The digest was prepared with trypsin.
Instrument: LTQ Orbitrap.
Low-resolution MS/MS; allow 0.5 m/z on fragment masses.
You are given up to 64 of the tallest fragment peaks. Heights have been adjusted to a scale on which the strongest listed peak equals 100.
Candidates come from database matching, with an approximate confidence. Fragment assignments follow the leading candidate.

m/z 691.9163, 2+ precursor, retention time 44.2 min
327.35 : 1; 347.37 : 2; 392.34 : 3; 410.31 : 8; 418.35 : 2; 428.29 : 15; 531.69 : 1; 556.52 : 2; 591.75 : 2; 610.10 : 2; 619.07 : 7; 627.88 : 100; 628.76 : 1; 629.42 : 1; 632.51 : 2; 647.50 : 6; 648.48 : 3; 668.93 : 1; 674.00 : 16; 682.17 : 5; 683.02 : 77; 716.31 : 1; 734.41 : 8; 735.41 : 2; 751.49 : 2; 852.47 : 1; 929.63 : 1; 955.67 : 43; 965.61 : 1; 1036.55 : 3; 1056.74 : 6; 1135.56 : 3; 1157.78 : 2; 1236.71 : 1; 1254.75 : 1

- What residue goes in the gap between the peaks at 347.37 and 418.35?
  Delta = 70.98; match: alanine (A) (residue mass 71.04).

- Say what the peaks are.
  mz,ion
347.37,y3+
410.31,b5-H2O+
418.35,y4+
428.29,b5+
627.88,y12++
632.51,y6+
683.02,prec-H2O++
734.41,b8-NH3+
735.41,b8-NH3+ isotope
751.49,b8+
955.67,y9+
965.61,b10+
1036.55,b11+
1056.74,y10+

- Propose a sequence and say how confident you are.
  GAPTTPLITIAVTK (99%)

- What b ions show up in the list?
  b5, b8, b10 and b11.